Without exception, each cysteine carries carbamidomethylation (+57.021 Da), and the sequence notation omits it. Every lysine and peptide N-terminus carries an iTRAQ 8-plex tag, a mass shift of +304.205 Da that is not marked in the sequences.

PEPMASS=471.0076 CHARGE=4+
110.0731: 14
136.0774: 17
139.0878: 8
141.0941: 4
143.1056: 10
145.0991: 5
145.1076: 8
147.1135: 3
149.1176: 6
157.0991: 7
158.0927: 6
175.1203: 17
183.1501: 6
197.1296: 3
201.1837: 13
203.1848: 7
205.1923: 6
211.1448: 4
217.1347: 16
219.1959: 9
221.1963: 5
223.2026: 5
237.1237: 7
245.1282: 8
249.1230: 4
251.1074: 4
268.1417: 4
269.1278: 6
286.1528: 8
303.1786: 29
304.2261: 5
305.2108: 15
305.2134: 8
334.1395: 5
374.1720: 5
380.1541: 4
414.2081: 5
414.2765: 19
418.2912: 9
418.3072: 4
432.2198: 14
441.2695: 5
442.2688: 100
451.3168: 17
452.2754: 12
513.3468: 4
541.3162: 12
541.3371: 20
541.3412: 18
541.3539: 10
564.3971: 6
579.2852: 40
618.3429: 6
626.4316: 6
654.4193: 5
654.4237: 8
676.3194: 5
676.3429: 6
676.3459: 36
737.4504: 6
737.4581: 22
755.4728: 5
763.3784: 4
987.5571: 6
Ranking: {"HVITYSLSPFEQR": "firm"}
Modifications: only the fixed ones
Calculated monoisotopic mass: 1880.0099 Da
Matched intensity: 55%
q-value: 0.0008
Protein's organism: Felis catus
Labelled peaks:
- imm H, 110.0731
- imm Y, 136.0774
- y1-NH3, 158.0927
- y1, 175.1203
- int(PF-CO), 217.1347
- int(PF), 245.1282
- y2-NH3, 286.1528
- y2, 303.1786
- cleaved tag, 305.2134
- int(PFE), 374.1720
- y3-H2O, 414.2081
- a1, 414.2765
- y3, 432.2198
- b1, 442.2688
- a2, 513.3468
- b2, 541.3412
- y4, 579.2852
- a3, 626.4316
- b3, 654.4237
- y5, 676.3429
- b4-H2O, 737.4581
- b4, 755.4728
- y6, 763.3784
- b6-H2O, 987.5571

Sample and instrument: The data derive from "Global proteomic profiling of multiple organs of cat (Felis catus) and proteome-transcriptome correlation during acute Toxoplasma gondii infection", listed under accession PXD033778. The sample analysed here came from Felis catus. The sample: time: 7 days post-infection. The proteins had been digested by trypsin. Spectra were acquired on TripleTOF 5600.